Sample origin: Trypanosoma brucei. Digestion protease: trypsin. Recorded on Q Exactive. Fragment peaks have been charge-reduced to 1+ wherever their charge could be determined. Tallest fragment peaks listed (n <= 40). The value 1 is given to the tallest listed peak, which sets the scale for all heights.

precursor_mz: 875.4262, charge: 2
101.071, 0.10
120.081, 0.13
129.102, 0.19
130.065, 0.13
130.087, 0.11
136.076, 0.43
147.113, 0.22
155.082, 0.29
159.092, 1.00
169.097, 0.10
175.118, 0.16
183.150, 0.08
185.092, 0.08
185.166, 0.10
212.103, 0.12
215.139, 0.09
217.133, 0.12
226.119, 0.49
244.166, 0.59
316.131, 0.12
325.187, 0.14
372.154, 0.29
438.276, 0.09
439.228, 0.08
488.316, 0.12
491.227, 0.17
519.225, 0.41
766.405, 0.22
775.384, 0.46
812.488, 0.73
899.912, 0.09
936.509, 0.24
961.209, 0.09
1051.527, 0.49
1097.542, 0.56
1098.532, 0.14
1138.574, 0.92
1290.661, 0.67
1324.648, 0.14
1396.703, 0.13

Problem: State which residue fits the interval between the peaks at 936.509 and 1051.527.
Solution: The distance between the peaks is 115.018, which fits the residue mass of aspartate (D), 115.027.

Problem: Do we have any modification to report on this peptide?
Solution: No.

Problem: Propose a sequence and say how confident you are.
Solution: AEPGAWSDGLYDVTLR
Match confidence: 0.99

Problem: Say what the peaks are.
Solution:
imm(Y) 136.08
imm(W) 159.09
y1 175.12
int PGA 226.12
y4 488.32
y6 766.41
y14++ 775.38
y8 936.51
y9 1051.53
y10 1138.57
y11 1324.65

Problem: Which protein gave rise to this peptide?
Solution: Fibronectin type-III domain-containing protein (Tb09.160.0650, Q38FX4), residues 3373 to 3388.

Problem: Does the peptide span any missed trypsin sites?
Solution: Missed sites: 0.

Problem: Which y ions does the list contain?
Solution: y1, y4, y6, y8, y9, y10, y11 and y14.

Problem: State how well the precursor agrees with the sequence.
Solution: +0.5 ppm, based on a calculated m/z of 875.4258.